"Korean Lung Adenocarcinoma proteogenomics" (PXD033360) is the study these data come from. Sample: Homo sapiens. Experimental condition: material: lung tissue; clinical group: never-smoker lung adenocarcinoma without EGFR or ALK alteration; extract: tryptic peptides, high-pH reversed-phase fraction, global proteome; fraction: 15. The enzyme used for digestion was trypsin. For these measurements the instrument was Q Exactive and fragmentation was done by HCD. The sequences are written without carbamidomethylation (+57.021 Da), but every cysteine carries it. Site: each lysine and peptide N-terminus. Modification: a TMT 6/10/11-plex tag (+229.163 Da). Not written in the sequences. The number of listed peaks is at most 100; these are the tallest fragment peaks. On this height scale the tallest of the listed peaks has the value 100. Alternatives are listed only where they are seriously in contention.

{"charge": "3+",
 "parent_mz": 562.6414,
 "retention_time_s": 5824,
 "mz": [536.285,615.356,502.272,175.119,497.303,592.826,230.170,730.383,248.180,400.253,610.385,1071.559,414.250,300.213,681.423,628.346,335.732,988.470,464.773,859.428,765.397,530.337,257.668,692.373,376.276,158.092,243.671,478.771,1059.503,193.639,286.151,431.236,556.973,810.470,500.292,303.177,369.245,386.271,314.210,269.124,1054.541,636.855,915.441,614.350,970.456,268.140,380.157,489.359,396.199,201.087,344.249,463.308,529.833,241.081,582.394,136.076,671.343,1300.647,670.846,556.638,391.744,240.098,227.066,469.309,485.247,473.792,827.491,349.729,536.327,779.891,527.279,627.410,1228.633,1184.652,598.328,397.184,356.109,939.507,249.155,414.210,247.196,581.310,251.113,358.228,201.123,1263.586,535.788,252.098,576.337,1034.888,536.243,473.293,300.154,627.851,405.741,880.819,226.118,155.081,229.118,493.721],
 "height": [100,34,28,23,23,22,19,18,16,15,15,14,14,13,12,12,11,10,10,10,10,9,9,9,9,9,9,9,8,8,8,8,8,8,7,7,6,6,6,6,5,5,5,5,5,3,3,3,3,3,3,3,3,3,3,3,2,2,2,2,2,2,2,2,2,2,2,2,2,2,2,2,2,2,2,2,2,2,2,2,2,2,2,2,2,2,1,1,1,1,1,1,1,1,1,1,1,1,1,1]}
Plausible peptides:
1. RQLAEEDLAQQR | very strong
Modified residues: only the fixed ones | Theoretical neutral mass: 1684.9059 Da | Share of listed intensity explained: 69% | Cleavages seen: 11 of 11 | Protein match: Plectin (PLEC, Q15149) | Protein's organism: Homo sapiens | Precursor neutral mass: 1684.902 Da
Matched peaks: y1-17 158.09 | y1 175.12 | b1(2+) 193.64 | int AE 201.09 | int DL-28 201.12 | int DL 229.12 | whole tag 230.17 | b2-17(2+) 249.16 | b2(2+) 257.67 | y2-17 286.15 | int DLA 300.15 | y2 303.18 | b3(2+) 314.21 | b4(2+) 349.73 | b1 386.27 | b5-17(2+) 405.74 | y3-17 414.21 | b5(2+) 414.25 | y3 431.24 | b6(2+) 478.77 | y4-17 485.25 | b2-17 497.30 | y4 502.27 | b7-18(2+) 527.28 | b7(2+) 536.29 | precursor-18(3+) 556.64 | b8(2+) 592.83 | y5-17 598.33 | b3-17 610.39 | y5 615.36 | b3 627.41 | b9(2+) 628.35 | b4-17 681.42 | b10(2+) 692.37 | y6 730.38 | b5-17 810.47 | b5 827.49 | y7 859.43 | b6-17 939.51 | y8-18 970.46 | y8 988.47 | b7-17 1054.54 | y9 1059.50 | b7 1071.56 | b8 1184.65 | y11 1300.65